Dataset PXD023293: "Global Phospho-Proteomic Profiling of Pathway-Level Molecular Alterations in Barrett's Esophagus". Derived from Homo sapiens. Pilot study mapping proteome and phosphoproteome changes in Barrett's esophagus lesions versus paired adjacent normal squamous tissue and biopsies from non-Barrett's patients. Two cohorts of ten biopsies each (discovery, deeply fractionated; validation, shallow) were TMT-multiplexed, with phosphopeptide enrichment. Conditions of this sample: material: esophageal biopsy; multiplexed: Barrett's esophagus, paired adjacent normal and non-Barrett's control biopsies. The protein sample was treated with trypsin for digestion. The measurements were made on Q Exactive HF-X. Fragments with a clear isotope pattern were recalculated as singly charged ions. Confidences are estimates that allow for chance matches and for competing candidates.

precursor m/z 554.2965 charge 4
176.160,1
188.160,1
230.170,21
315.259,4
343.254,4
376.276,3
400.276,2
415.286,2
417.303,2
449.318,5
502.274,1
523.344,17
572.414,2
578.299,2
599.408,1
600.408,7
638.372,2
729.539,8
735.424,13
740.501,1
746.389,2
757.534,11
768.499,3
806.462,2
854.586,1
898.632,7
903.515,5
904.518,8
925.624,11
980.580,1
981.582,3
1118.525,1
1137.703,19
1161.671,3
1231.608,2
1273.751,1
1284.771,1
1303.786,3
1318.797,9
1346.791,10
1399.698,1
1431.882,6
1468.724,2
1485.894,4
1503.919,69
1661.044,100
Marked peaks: 502.274 y4+; 1118.525 b7+; 1231.608 b8+ +L; 1399.698 b10+ +PA; 1468.724 b11-H2O+; 230.170 tag ion
Top hit: (tmt)-DGYRHEMLPASLIQAQR (confidence 0.60)
Measured neutral mass: 2213.157 Da